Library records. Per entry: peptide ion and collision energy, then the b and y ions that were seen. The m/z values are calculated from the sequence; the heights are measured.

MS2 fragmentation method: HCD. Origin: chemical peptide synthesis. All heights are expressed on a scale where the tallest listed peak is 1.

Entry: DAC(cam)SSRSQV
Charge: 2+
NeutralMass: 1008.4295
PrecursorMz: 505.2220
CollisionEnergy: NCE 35
mass: [118.086,187.071,246.145,332.175,347.102,412.190,489.278,576.310,663.342,823.373]
abundance: [0.812,0.342,0.115,0.053,0.163,0.093,0.520,0.401,1.000,0.571]
assignment: ["y1","b2","y2","y6++","b3","y7++","y4","y5","y6","y7"]

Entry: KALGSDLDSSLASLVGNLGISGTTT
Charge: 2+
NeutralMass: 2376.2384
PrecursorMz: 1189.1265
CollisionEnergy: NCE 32
mass: [120.066,200.139,221.113,313.223,322.161,370.245,379.182,457.277,466.214,572.304,579.298,579.804,623.320,636.320,679.862,685.388,729.396,749.404,757.907,800.415,814.928,863.447,871.470,887.447,899.981,920.468,974.479,1019.537,1087.563,1132.621,1158.600,1219.653,1245.632,1358.716,1457.785,1514.806]
abundance: [0.054,0.164,0.862,0.334,0.205,0.179,0.106,0.165,1.000,0.459,0.340,0.198,0.387,0.669,0.183,0.457,0.282,0.585,0.108,0.782,0.167,0.179,0.698,0.272,0.196,0.444,0.322,0.201,0.537,0.079,0.800,0.051,0.378,0.402,0.432,0.041]
assignment: ["y1","b2","y2","b3","y3","b4","y4","b5","y5","b6","y6","b12++","b13++","y7","b14++","b7","b15++","y8","b16++","b8","b17++","y9","b18++","b9","b19++","y10","b10","y11","b11","y12","b12","y13","b13","b14","b15","b16"]

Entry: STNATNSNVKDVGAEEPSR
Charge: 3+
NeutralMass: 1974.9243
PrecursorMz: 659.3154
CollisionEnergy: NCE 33
mass: [175.119,180.106,189.087,262.151,303.130,309.148,359.204,374.167,475.215,488.246,544.273,566.765,589.258,593.807,617.289,650.828,688.326,694.344,745.348,751.366,801.890,837.408,844.416,889.401,894.430,944.953,959.443,1087.538,1132.523,1186.606,1300.649,1387.681,1501.724]
abundance: [0.063,0.021,0.320,0.010,0.150,0.006,0.453,0.137,0.023,0.310,0.167,0.011,0.007,0.058,0.220,0.100,0.191,0.202,1.000,0.405,0.798,0.461,0.339,0.008,0.646,0.010,0.541,0.350,0.040,0.101,0.053,0.039,0.013]
assignment: ["y1","y3++","b2","y2","b3","y5++","y3","b4","b5","y4","y10++","b11++","b6","y11++","y5","y12++","y6","y13++","y7","y14++","y15++","y16++","y8","b9","y17++","y18++","y9","y10","b11","y11","y12","y13","y14"]

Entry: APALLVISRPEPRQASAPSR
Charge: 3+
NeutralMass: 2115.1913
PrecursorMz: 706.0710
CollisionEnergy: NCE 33
mass: [169.097,175.119,240.134,353.218,359.204,466.302,485.265,517.273,565.371,588.310,598.313,676.363,700.922,716.369,719.879,776.421,825.955,843.986,879.505,882.497,921.588,939.039,971.547,974.558,1147.683]
abundance: [0.093,0.104,0.093,0.064,0.008,0.033,1.000,0.007,0.022,0.019,0.047,0.016,0.028,0.041,0.019,0.028,0.037,0.008,0.010,0.041,0.017,0.014,0.035,0.020,0.208]
assignment: ["b2","y1","b3","b4","y3","b5","y9++","y5","b6","y6","y11++","y12++","b13++","y7","y13++","y14++","y15++","b16++","b17++","y16++","b9","y17++","b19++","y18++","b11"]

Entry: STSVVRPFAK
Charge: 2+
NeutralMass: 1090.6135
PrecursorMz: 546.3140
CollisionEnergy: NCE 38
mass: [147.113,189.087,218.150,276.119,359.224,365.218,375.187,408.758,452.274,462.271,474.256,502.798,618.372,630.357,717.441,727.410,816.509,874.478,903.541,945.515,1004.589]
abundance: [0.275,0.270,0.145,0.041,0.012,0.045,0.032,0.053,0.119,0.242,0.012,0.063,0.222,0.081,0.604,0.019,0.332,0.060,1.000,0.065,0.035]
assignment: ["y1","b2","y2","b3","y6++","y3","b4","y7++","y8++","y4","b5","y9++","y5","b6","y6","b7","y7","b8","y8","b9","y9"]

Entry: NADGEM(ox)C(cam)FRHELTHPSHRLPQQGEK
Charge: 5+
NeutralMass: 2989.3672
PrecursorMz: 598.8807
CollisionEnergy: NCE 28
mass: [147.113,186.087,301.114,333.177,426.230,461.235,471.916,505.599,543.294,546.799,586.308,590.315,631.994,638.841,684.028,707.371,733.051,757.895,786.394,814.437,835.406,878.958,897.427]
abundance: [0.213,1.000,0.140,0.041,0.800,0.026,0.099,0.047,0.100,0.085,0.047,0.322,0.115,0.964,0.091,0.220,0.101,0.144,0.141,0.187,0.133,0.058,0.046]
assignment: ["y1","b2","b3","y3","y11+++","y4","y12+++","y13+++","y14+++","y9++","y15+++","y10++","y16+++","y11++","y17+++","y12++","y18+++","y13++","y19+++","y14++","y20+++","y15++","y22+++"]

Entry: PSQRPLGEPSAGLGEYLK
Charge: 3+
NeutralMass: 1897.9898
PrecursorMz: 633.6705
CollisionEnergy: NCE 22
mass: [147.113,185.092,260.197,340.198,423.260,425.737,433.230,469.252,469.253,481.756,517.779,525.272,560.791,582.301,589.302,609.324,645.844,674.354,715.880,722.408,736.410,738.876,779.430,793.930,820.407,850.467,857.960,865.453,876.949,901.476,937.499,1034.552]
abundance: [0.051,0.060,0.028,0.028,0.025,0.015,0.433,0.042,0.042,0.143,1.000,0.185,0.228,0.030,0.106,0.167,0.127,0.021,0.046,0.044,0.034,0.053,0.270,0.029,0.048,0.113,0.159,0.445,0.043,0.178,0.081,0.161]
assignment: ["y1","b2","y2","b6++","y3","y8++","b8++","b4","y9++","b9++","y10++","b10++","b11++","y11++","b12++","y5","b13++","b14++","y14++","y6","b7","b15++","y7","y15++","b16++","y8","y16++","b8","b17++","y17++","y9","y10"]

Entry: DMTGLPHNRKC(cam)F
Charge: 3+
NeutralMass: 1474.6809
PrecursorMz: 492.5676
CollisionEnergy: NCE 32
mass: [166.086,247.075,326.117,431.211,479.737,536.279,564.790,615.314,724.356,861.415,958.468]
abundance: [0.408,0.107,0.043,0.112,1.000,0.052,0.263,0.559,0.087,0.071,0.193]
assignment: ["y1","b2","y2","y6++","y7++","y8++","y9++","y10++","y5","y6","y7"]

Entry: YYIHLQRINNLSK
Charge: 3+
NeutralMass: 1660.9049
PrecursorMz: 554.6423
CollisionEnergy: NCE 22
mass: [147.113,234.145,327.134,422.754,440.218,486.783,487.764,543.325,544.306,575.315,577.277,601.327,611.854,658.349,668.396,688.399,690.361,714.891,749.928,758.407]
abundance: [0.072,0.034,0.304,0.030,0.037,0.074,0.016,0.181,0.035,0.030,0.040,0.016,0.630,0.028,1.000,0.016,0.024,0.066,0.193,0.104]
assignment: ["y1","y2","b2","y7++","b3","y8++","b7++","y9++","b8++","y5","b4","b9++","y10++","b10++","y11++","y6","b5","b11++","y12++","b12++"]

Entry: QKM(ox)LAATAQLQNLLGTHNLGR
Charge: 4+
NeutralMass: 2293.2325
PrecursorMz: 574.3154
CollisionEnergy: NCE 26
mass: [175.119,232.140,233.130,257.161,294.662,330.181,349.191,377.701,380.705,408.227,416.223,434.243,445.921,459.267,480.253,488.607,490.785,512.286,545.969,547.807,588.317,596.326,611.836,657.845,659.354,668.378,688.374,732.408,754.395,760.402,767.926,818.450,831.439,853.968,867.480,959.498]
abundance: [0.059,0.034,0.052,0.030,0.040,0.061,0.051,0.103,0.141,0.090,0.069,0.130,0.115,0.052,0.218,0.137,0.113,0.055,0.085,0.342,0.066,0.084,0.700,0.083,0.120,1.000,0.057,0.590,0.351,0.164,0.233,0.102,0.109,0.049,0.115,0.081]
assignment: ["y1","y2","y6+++","b2","b5++","b6++","y6++","y7++","b7++","y11+++","b8++","y8++","y12+++","y4","b9++","y13+++","y9++","y14+++","y15+++","y10++","b5","y5","y11++","b12++","b6","y12++","b19+++","y13++","y7","b7","y14++","y15++","b8","y16++","y8","b9"]

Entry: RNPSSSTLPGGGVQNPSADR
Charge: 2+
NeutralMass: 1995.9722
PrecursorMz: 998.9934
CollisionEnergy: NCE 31
mass: [175.119,271.151,545.268,659.311,843.432,1154.555,1210.617,1267.639,1452.719,1726.835,1822.868]
abundance: [1.000,0.229,0.255,0.098,0.526,0.472,0.106,0.116,0.228,0.248,0.474]
assignment: ["y1","b2","y5","y6","b8","y12","b13","y13","b15","y18","b19"]

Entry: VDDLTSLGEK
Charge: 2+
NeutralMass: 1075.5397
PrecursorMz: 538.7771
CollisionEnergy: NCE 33
mass: [147.113,215.103,276.155,330.130,333.177,443.214,446.261,533.293,544.261,634.341,747.425,862.452,977.479]
abundance: [0.088,0.408,0.050,0.540,0.383,0.020,0.210,0.398,0.008,0.842,0.337,0.900,1.000]
assignment: ["y1","b2","y2","b3","y3","b4","y4","y5","b5","y6","y7","y8","y9"]